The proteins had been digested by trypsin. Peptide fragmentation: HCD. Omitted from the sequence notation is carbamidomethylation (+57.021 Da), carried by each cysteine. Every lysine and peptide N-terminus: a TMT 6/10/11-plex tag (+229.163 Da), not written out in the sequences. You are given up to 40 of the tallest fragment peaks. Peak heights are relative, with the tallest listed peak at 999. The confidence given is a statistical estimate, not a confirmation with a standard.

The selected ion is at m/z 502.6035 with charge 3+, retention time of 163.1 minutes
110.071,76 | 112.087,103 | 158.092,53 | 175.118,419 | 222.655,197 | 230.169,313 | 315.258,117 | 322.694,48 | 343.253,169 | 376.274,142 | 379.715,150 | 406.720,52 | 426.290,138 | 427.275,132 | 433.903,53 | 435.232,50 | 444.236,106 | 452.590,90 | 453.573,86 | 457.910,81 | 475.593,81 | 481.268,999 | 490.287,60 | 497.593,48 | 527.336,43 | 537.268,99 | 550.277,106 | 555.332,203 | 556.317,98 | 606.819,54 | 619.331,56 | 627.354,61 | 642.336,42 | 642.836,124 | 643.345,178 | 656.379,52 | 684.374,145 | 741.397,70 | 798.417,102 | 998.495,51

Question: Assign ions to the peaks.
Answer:
| m/z | ion |
|---|---|
| 175.118 | y1+ |
| 222.655 | y3++ |
| 322.694 | y5++ |
| 379.715 | y6++ |
| 444.236 | y7++ |
| 343.253 | b1+ |
| 490.287 | b2+ |
| 619.331 | b3+ |
| 158.092 | y1-NH3+ |
| 426.290 | y3-H2O+ |
| 427.275 | y3-NH3+ |
| 555.332 | y4-H2O+ |
| 556.317 | y4-NH3+ |
| 627.354 | y5-NH3+ |
| 741.397 | y6-NH3+ |
| 435.232 | y7-H2O++ |
| 998.495 | y8-H2O+ |
| 684.374 | b4-CH4SO+ |
| 798.417 | b5-CH4SO+ |
| 315.258 | a1+ |
| 481.268 | p-CH4SO+++ |
| 112.087 | Imm-R-NH3 |
| 230.169 | cleaved tag |

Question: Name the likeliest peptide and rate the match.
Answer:
1. LM[Oxidation]EENAELRR (prob. 99%)

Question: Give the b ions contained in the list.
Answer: b1, b2 and b3.

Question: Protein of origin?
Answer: Cilia- and flagella-associated protein 157 (CFAP157, A8JID5), residues 809 to 818 (other genes whose proteins hold it: 1).

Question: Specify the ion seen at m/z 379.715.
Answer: The ion at m/z 379.715 is y6++, corresponding to the last 6 residues (NAELRR), charge 2+.

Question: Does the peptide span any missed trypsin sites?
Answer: Missed cleavage count: 1; located after R9.